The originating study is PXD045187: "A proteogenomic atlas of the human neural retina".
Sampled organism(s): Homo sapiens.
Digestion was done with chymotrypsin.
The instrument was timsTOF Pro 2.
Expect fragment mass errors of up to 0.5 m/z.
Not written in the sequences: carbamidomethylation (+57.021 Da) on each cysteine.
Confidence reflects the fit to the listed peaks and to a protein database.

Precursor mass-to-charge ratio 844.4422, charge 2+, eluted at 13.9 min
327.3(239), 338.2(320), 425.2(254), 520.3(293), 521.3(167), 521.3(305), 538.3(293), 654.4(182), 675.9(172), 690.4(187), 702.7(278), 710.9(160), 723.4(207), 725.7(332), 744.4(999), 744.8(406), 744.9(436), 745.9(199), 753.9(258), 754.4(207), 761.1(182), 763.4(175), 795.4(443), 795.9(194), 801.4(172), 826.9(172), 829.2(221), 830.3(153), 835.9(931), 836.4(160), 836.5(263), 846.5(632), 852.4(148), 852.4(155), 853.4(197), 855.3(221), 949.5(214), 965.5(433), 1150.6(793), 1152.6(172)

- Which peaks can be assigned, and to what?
  795.4  y7
852.4  y8 +G
965.5  y9 +I
1150.6  y11 +GK
675.9  y13^2+ +SI
744.4  y14^2+ +H
338.2  b3 +SLH
538.3  b5 +SI
723.4  b7 +GK
836.5  b8 +I
753.9  b15^2+
520.3  b5-H2O
425.2  y3 or b4

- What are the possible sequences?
  SLHSIGKIGGAQNRSY
Confidence in the match: confident, 99%
Close rivals: none in contention

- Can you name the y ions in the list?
  y7, y8, y9, y11, y13 and y14.

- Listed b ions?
  b3, b5, b7, b8 and b15.

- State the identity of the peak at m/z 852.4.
  m/z 852.4 is identified as y8, representing the last 8 residues (GGAQNRSY), charge 1+.

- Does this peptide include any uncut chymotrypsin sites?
  It contains 1, located after L2.